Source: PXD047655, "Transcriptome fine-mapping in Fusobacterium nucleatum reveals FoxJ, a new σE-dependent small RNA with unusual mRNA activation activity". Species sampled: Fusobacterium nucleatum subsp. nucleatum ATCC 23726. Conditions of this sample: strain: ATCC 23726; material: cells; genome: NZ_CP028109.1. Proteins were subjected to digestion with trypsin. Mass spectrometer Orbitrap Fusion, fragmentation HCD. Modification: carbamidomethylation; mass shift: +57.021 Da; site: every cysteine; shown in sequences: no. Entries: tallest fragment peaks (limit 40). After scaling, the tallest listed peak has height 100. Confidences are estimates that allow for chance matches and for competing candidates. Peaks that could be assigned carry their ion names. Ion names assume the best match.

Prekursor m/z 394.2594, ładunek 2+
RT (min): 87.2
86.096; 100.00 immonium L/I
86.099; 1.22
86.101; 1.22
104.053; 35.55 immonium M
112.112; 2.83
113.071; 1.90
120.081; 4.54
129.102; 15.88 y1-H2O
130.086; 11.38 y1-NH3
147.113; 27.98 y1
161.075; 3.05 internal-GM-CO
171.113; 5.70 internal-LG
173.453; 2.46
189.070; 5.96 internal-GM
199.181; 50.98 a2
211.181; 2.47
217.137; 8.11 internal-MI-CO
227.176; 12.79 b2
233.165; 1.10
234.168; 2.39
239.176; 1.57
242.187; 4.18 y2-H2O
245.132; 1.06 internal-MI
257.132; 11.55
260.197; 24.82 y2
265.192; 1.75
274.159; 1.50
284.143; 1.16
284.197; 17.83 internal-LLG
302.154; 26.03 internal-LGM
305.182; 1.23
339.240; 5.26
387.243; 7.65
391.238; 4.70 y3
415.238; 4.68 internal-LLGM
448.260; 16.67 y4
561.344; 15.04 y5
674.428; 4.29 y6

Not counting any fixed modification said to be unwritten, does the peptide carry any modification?
Modifications to report: none.

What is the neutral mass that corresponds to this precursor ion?
That works out to 786.504 Da: (m/z − 1.00728) × 2.

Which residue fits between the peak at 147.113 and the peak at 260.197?
The gap amounts to 113.084; the matching residue is leucine or isoleucine (L/I) at residue mass 113.084.

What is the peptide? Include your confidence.
LLLGMIK
Confidence in the match: firm, 99%

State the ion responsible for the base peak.
mz=86.096; ion=immonium L/I; description=the immonium ion of leucine or isoleucine

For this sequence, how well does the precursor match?
theoretical_mz=394.2591; error=+0.7 ppm.

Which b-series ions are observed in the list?
b2.

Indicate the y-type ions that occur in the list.
y1, y2, y3, y4, y5 and y6.